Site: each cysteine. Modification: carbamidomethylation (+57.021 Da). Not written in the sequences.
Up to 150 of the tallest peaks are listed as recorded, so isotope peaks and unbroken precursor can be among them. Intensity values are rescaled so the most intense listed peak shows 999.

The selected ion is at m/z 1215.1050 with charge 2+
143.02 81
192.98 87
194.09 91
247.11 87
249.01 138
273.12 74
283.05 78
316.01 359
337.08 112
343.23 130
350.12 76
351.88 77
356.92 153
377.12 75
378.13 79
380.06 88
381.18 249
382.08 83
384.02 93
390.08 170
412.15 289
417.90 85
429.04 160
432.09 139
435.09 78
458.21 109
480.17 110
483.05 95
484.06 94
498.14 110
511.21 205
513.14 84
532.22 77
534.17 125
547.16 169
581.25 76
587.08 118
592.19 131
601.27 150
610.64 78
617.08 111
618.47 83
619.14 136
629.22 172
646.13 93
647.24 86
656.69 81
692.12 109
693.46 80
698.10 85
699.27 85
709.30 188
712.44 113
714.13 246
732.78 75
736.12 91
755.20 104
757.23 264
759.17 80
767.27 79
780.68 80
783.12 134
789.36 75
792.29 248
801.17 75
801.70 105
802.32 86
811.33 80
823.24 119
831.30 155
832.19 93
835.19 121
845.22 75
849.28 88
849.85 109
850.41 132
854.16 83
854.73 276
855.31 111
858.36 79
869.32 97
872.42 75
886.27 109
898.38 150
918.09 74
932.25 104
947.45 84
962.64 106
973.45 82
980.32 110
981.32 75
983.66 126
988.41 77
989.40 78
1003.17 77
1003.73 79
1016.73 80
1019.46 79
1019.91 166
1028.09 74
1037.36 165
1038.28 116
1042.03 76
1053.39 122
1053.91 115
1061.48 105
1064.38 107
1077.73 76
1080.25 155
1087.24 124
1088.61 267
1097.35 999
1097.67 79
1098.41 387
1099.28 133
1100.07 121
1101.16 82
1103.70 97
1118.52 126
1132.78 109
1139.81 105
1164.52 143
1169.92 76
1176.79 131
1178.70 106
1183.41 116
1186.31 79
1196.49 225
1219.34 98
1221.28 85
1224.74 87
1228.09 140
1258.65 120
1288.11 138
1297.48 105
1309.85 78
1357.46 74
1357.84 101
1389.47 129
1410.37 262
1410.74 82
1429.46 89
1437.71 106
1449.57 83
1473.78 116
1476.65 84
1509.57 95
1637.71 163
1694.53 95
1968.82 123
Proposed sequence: YLGEEVTGAVITVPAYFNDSQR - 99%
PTMs: none | Formula: C109H165N27O36 | Mass error: +1.8 ppm | Intensity explained: 18% | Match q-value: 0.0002 | Taxon: Trichodesmium erythraeum | Observed mass: 2428.195 Da
Peak annotations:
* 390.08 = y3+
* 619.14 = y5+
* 1097.35 = y9+
* 1196.49 = y10+
* 1297.48 = y11+
* 1410.74 = y12+
* 1509.57 = y13+
* 1637.71 = y15+
* 592.19 = b5+
* 792.29 = b7+
* 849.28 = b8+
* 1019.46 = b10+
* 316.01 = b3-H2O+
* 831.30 = b8-H2O+
* 249.01 = a2+
* 435.09 = a4+
* 832.19 = b8-H2O+ iso1

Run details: Sample: Trichodesmium erythraeum IMS101. Recorded for this sample: strain: IMS101. Peptides were produced with trypsin as the protease. The mass spectrometer was Orbitrap Fusion. Fragment tolerance: 0.5 m/z.